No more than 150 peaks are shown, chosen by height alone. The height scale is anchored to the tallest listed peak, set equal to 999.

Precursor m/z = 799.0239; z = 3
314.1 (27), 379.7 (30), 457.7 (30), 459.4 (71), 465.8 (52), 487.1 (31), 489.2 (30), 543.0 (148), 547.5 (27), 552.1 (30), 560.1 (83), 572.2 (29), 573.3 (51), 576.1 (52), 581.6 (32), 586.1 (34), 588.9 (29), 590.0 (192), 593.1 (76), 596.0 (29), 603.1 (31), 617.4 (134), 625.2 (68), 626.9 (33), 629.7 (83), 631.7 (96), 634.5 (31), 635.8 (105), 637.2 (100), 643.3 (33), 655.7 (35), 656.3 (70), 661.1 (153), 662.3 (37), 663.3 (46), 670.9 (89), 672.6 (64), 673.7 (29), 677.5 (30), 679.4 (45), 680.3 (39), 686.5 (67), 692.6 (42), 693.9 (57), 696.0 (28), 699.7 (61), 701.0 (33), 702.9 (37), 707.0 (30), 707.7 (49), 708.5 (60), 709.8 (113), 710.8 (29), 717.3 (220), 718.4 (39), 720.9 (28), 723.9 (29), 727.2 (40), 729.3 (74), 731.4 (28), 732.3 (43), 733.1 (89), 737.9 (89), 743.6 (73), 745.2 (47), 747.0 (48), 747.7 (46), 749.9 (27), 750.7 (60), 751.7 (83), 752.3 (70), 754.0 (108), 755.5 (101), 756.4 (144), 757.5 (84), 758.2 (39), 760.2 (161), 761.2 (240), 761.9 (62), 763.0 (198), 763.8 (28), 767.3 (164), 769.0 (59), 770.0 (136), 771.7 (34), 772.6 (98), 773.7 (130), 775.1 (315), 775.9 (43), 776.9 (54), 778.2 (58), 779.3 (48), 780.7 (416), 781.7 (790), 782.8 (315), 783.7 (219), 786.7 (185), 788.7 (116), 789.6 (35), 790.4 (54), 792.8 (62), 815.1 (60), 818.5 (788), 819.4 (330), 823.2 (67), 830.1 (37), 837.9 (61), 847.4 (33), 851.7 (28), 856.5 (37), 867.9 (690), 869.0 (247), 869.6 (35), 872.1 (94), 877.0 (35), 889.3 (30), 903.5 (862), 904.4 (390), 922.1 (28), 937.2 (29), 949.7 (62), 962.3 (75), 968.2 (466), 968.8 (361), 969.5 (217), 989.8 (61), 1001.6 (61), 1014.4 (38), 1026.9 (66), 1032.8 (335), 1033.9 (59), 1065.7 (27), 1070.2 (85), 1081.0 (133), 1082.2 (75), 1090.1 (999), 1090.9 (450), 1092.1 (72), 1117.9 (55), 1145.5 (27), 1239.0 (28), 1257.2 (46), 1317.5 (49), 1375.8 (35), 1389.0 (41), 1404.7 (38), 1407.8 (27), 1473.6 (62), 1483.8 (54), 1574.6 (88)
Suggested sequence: DTDEEAVSDAEIIEEEETKDK
Probability correct: 99%
Modifications: none
Monoisotopic mass: 2394.0446 Da
Explained intensity: 33%
Bonds covered: 9 of 20
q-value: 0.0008
Residues whose order the peaks leave open: D1-T2, A10-E11, I12-K21
Assignments: 617.4 y10²⁺, 717.3 y12²⁺, 775.1 y13²⁺, 818.5 y14²⁺, 867.9 y15²⁺, 903.5 y16²⁺, 968.2 y17²⁺, 1032.8 y18²⁺, 1090.1 y19²⁺, 590.0 b5, 661.1 b6, 760.2 b7, 962.3 b9, 1081.0 y19-H2O²⁺, 662.3 b6 isotope

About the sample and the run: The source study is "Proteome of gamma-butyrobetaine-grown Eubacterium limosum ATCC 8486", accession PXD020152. Derived from Eubacterium limosum. Recorded for this sample: strain: ATCC 8486; genome: CP019962.1; material: cells; treatment: gamma-butyrobetaine as growth substrate; dose: 50 mM; medium: defined anaerobic low salt medium. Cleavage enzyme: trypsin. Instrument for these spectra: Orbitrap Fusion. Low-resolution MS/MS; allow 0.5 m/z on fragment masses.